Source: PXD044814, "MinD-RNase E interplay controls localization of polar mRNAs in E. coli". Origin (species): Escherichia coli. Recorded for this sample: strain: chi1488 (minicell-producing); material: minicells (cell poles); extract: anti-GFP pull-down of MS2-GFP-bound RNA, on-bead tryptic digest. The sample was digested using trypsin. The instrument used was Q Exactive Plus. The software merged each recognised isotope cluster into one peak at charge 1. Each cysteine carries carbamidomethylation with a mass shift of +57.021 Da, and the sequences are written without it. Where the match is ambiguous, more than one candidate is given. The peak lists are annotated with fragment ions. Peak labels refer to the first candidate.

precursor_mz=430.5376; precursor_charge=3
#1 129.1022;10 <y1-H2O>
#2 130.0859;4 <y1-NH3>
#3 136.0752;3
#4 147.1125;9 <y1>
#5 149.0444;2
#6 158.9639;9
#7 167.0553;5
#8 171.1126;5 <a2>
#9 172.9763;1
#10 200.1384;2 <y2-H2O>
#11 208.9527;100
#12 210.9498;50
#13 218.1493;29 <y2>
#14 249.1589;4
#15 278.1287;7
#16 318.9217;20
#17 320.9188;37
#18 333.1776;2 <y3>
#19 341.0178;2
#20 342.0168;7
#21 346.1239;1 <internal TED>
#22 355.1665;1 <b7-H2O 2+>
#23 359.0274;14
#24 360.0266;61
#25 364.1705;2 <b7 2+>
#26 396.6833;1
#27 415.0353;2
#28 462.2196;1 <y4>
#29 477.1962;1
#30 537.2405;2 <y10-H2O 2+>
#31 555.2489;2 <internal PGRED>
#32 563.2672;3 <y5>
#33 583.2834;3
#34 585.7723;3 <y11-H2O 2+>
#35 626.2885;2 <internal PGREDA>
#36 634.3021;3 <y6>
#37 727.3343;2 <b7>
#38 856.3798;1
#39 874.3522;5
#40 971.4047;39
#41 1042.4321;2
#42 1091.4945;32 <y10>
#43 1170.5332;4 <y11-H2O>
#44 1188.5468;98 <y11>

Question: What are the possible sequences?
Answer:
#1 TPGREDATEDAK: confident

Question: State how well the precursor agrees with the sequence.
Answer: The calculated value is m/z 430.5371, and the resulting error is +1.1 ppm.

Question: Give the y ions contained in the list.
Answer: y1, y2, y3, y4, y5, y6, y10 and y11.

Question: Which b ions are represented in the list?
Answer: b7.

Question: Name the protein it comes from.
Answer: PTS system glucose-specific EIICB component (ptsG, P69788), residues 383 to 394.